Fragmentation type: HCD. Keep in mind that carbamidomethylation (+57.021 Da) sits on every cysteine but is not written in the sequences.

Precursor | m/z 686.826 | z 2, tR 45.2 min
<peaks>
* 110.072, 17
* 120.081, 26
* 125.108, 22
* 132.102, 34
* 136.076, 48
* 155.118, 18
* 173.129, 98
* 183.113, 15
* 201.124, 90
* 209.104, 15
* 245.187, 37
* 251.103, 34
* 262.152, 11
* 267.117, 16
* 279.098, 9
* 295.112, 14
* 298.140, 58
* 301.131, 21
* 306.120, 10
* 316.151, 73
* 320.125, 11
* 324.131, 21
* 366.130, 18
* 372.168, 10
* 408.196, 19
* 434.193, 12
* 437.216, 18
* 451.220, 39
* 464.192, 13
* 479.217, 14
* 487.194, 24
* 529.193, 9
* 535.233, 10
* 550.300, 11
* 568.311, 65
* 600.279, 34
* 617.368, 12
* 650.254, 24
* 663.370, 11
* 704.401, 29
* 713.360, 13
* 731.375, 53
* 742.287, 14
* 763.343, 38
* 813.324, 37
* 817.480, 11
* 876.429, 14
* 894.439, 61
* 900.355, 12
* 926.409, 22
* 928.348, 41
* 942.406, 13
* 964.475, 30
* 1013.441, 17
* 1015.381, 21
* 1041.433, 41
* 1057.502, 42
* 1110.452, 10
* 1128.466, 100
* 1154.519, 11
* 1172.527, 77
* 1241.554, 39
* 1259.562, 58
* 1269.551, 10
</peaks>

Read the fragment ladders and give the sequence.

The precursor, m/z 686.826 with charge state 2+, has neutral mass 1371.637 Da.

The y series goes from the C-terminus, and its starting value is water plus a proton (19.018):
y1 132.102: +113.084 = L/I
y2 245.187: +113.085 = L/I
y? 568.311: +323.124 = a gap consistent with H + W
y? 731.375: +163.064 = Y
y? 894.439: +163.064 = Y
y? 1057.502: +163.063 = Y
y? 1172.527: +115.025 = D
y? 1259.562: +87.035 = S
Last y -> MH+ (whole peptide): 113.08 = L/I

For the b series, read from the N-terminus and start from a proton (1.007):
b2 201.124: +200.117 = a gap consistent with L/I + S, or T + V
b3 316.151: +115.027 = D
b4 479.217: +163.066 = Y
b? 942.406: +463.189 = residues left unassigned
b? 1013.441: +71.035 = A
b? 1128.466: +115.025 = D
b? 1241.554: +113.088 = L/I
From: last b ion; to: whole peptide (MH+ - H2O); difference: 113.08 = L/I

Given the precursor mass, the b ion at 942.406 and the y ion at 568.311 break bonds that are 137.06 apart: H

With a calculated mass of 1371.635 Da, LSDYYYHADLL is the matched peptide. The mass differences alone cannot distinguish L from I.

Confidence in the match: 99%
Peak assignments: 110.072 [H immonium], 132.102 [y1], 136.076 [Y immonium], 173.129 [a2], 183.113 [b2-H2O], 201.124 [b2], 209.104 [internal HA], 245.187 [y2], 251.103 [internal DY-CO], 279.098 [internal DY], 298.140 [b3-H2O], 301.131 [internal YH], 316.151 [b3], 324.131 [internal HAD], 366.130 [internal SDY], 372.168 [internal YHA], 437.216 [internal HADL], 451.220 [a4], 464.192 [internal YYH], 479.217 [b4], 487.194 [internal YHAD], 529.193 [internal SDYY], 535.233 [internal YYHA], 550.300 [y5-H2O], 568.311 [y5], 713.360 [y6-H2O], 731.375 [y6], 876.429 [y7-H2O], 894.439 [y7], 942.406 [b7], 1013.441 [b8], 1057.502 [y8], 1110.452 [b9-H2O], 1128.466 [b9], 1154.519 [y9-H2O], 1172.527 [y9], 1241.554 [b10], 1259.562 [y10]